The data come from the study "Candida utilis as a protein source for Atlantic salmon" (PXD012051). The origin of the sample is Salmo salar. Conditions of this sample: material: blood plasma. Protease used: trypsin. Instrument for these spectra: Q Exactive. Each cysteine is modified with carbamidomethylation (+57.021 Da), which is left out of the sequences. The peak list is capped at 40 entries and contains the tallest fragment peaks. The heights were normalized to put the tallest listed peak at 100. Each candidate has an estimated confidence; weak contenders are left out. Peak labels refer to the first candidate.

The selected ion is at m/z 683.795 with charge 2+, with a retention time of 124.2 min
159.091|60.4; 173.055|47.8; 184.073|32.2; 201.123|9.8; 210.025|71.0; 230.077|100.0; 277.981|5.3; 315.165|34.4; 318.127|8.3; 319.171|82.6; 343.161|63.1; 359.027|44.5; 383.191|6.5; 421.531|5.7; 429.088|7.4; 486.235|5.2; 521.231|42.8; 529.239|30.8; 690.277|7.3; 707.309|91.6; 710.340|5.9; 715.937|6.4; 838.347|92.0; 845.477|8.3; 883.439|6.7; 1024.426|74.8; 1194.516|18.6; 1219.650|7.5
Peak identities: 230.077 b2; 838.347 y7; 707.309 y6; 319.171 y3; 1024.426 y8; 343.161 b3; 159.091 immonium W; 173.055 b1; 521.231 y5; 315.165 a3; 529.239 b4; 318.127 internal WM; 690.277 y6-NH3
Ranking: {"[Carbamyl]-EGLWMWSDGSR": "strong, 90%"}
Calculated mass: 1365.5772 Da | Matched intensity: 75% | Backbone bonds with an ion: 7 of 10